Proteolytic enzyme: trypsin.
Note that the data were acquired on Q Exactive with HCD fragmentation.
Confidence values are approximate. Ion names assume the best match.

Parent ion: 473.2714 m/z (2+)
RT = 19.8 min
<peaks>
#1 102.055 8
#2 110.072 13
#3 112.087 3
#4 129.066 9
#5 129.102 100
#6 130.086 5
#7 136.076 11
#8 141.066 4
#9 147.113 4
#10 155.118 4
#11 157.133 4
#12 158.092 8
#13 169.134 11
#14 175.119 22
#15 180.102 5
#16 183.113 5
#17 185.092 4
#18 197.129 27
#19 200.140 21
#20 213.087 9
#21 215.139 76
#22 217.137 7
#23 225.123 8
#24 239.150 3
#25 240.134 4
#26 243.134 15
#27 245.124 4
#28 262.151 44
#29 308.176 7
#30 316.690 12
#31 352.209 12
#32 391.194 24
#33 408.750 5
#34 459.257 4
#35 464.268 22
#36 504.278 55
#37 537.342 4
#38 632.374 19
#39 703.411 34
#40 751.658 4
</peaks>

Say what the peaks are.
a1 at 102.055 | immonium R-NH3 at 112.087 | y1-NH3 at 158.092 | y1 at 175.119 | internal AK at 200.140 | a2 at 215.139 | b2-H2O at 225.123 | b2 at 243.134 | y2-NH3 at 245.124 | y2 at 262.151 | y5-NH3^2+ at 308.176 | y5^2+ at 316.690 | y6^2+ at 352.209 | y3 at 391.194 | y7^2+ at 408.750 | precursor-H2O^2+ at 464.268 | y4 at 504.278 | b5-H2O at 537.342 | y5 at 632.374 | y6 at 703.411

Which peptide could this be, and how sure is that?
ELAKLESR
Probability: 99%

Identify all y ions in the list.
y1, y2, y3, y4, y5, y6 and y7.